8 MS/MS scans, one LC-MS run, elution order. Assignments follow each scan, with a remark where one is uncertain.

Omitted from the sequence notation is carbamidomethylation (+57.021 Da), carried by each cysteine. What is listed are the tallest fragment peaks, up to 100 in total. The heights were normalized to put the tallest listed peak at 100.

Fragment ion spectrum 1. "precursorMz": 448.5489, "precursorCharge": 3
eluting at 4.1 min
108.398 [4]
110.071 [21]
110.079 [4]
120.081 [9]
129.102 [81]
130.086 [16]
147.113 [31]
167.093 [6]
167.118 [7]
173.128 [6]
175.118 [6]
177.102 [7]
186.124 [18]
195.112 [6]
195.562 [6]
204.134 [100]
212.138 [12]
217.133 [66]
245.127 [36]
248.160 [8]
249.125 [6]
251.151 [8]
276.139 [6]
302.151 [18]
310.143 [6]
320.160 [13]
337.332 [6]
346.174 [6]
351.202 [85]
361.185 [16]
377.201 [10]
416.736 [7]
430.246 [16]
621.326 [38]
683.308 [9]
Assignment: unassigned
Neutral mass: 1342.625 Da

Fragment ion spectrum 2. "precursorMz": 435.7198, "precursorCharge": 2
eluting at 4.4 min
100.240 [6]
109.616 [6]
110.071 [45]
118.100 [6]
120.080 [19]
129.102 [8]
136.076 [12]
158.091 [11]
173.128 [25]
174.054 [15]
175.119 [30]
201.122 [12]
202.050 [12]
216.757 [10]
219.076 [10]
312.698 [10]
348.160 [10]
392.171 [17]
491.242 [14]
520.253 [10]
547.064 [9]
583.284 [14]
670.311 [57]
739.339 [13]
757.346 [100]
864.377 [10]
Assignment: unassigned
Neutral mass: 869.425 Da

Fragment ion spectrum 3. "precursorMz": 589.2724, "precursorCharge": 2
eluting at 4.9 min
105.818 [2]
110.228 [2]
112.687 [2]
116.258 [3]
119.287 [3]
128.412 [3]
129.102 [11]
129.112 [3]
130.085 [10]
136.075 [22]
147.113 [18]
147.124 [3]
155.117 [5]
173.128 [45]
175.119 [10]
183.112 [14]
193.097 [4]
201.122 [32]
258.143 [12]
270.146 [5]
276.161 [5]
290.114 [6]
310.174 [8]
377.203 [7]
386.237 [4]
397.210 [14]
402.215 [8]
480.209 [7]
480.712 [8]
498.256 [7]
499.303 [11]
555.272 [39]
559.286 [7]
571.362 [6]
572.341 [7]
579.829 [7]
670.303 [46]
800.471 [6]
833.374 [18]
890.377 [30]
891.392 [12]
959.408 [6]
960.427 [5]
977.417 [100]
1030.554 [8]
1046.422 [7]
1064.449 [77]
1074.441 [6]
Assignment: none found
Neutral mass: 1176.530 Da

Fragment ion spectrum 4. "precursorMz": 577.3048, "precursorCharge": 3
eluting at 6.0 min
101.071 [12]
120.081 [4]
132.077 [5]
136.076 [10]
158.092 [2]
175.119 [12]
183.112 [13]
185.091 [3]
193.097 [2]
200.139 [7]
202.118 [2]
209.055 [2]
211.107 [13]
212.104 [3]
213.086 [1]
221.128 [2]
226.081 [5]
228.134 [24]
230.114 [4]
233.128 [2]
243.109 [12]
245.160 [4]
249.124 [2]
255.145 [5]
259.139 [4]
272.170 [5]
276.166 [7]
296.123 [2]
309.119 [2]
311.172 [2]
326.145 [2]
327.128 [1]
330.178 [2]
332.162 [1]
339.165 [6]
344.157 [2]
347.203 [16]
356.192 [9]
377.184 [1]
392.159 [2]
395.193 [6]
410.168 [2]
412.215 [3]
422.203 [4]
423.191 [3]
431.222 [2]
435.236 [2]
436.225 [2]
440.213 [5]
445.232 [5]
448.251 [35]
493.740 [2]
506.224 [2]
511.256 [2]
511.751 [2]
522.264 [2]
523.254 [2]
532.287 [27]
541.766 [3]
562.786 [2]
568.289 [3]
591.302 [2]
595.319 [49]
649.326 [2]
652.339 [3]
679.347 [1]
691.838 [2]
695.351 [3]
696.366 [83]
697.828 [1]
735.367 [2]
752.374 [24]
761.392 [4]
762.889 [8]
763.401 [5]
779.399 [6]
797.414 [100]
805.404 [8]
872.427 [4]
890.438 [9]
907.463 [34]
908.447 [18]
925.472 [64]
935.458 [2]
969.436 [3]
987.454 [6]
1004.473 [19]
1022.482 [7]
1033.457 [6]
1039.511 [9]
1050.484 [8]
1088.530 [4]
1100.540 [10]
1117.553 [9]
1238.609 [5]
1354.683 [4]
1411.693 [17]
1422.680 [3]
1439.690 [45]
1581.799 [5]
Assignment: (+42.01)-MKHRIDFWNLATR, probability 0.35
Neutral mass: 1728.893 Da
Annotation: 175.119 -> y1, 276.166 -> y2, 347.203 -> y3, 907.463 -> y7, 511.751 -> y8++, 568.289 -> y9++, 595.319 -> b4, 412.215 -> b6++, 158.092 -> y1-NH3, 259.139 -> y2-NH3, 330.178 -> y3-NH3, 890.438 -> y7-NH3, 445.232 -> y7-H2O++, 211.107 -> b3-H2O++, 805.404 -> b6-H2O, 120.081 -> imm(F)

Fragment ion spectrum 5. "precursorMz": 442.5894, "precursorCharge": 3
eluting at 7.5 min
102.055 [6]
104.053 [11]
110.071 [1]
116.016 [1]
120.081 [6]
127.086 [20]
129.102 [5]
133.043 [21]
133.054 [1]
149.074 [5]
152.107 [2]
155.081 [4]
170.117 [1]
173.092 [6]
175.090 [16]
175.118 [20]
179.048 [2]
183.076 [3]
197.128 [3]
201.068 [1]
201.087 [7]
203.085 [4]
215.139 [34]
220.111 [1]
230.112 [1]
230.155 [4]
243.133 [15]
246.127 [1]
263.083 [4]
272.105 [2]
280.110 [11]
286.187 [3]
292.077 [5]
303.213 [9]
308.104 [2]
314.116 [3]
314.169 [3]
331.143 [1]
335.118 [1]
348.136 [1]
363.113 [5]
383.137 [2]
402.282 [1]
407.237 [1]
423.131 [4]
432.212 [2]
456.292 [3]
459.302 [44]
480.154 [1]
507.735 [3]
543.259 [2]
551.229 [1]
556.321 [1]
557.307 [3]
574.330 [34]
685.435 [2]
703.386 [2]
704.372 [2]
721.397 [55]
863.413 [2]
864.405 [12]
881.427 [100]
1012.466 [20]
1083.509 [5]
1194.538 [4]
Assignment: unknown
Neutral mass: 1324.746 Da

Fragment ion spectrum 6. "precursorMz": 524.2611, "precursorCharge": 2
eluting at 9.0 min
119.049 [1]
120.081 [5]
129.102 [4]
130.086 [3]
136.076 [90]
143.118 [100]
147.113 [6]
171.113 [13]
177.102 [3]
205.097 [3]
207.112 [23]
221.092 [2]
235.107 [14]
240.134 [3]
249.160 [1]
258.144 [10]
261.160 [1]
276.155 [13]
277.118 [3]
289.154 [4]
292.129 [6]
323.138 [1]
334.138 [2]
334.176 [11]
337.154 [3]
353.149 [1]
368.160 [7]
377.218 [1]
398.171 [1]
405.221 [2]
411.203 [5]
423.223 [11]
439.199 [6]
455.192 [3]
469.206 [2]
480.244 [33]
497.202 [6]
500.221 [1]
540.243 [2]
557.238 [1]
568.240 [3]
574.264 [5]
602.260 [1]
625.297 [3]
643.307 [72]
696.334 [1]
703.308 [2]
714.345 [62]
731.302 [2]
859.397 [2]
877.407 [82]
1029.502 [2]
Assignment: no reliable match
Neutral mass: 1046.508 Da

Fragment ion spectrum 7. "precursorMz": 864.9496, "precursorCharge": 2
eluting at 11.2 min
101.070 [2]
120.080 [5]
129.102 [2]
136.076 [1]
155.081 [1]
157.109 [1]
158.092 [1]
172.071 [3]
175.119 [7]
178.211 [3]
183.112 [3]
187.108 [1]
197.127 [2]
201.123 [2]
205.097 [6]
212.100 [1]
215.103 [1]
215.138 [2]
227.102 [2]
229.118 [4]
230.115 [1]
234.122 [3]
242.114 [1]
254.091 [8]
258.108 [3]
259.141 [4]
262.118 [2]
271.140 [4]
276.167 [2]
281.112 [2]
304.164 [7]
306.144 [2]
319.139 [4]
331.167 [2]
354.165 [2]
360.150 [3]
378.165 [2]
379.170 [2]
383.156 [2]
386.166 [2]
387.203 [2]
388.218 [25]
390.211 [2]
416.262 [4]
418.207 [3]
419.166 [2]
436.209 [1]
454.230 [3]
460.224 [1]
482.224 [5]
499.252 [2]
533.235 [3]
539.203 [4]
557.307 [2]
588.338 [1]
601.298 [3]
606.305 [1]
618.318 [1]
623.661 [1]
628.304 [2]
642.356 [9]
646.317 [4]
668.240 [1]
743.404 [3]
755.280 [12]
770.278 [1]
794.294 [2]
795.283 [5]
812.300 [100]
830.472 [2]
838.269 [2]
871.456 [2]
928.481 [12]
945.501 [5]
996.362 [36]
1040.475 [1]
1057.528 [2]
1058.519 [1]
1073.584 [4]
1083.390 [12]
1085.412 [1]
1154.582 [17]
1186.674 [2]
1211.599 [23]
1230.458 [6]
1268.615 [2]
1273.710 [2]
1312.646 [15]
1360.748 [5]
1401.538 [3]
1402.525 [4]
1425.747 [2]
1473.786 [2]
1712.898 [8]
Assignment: none found
Neutral mass: 1727.885 Da

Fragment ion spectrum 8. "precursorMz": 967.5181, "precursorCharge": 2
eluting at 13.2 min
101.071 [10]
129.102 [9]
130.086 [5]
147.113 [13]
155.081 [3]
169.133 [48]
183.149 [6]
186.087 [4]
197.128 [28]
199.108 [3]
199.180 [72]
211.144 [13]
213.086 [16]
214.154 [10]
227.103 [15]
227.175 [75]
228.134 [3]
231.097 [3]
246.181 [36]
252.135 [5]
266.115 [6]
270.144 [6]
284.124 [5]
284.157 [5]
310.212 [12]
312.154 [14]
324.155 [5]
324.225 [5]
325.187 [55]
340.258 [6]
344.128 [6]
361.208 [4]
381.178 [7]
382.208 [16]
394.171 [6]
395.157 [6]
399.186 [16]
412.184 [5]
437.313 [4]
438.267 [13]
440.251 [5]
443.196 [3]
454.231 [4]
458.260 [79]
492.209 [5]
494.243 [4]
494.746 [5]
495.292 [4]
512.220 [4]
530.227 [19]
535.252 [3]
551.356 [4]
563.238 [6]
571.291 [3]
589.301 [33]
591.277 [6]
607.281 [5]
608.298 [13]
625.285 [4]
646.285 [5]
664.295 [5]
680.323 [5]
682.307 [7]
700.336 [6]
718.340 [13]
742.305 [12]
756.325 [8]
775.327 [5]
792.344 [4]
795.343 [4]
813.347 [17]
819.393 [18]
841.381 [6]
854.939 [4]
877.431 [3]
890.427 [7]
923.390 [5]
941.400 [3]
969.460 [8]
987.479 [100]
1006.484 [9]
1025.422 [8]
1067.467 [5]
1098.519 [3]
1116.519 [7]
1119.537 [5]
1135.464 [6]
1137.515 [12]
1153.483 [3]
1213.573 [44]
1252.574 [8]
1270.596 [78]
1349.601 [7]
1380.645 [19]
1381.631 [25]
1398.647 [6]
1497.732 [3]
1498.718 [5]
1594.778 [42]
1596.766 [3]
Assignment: no reliable match
Neutral mass: 1933.022 Da

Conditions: Cell lysate digested and fractionated offline (about 48 fractions); fractions analysed by LC-MS/MS on an Orbitrap Fusion Lumos, processed with MaxQuant. Cleaved with trypsin. Spectra from Orbitrap Fusion Lumos.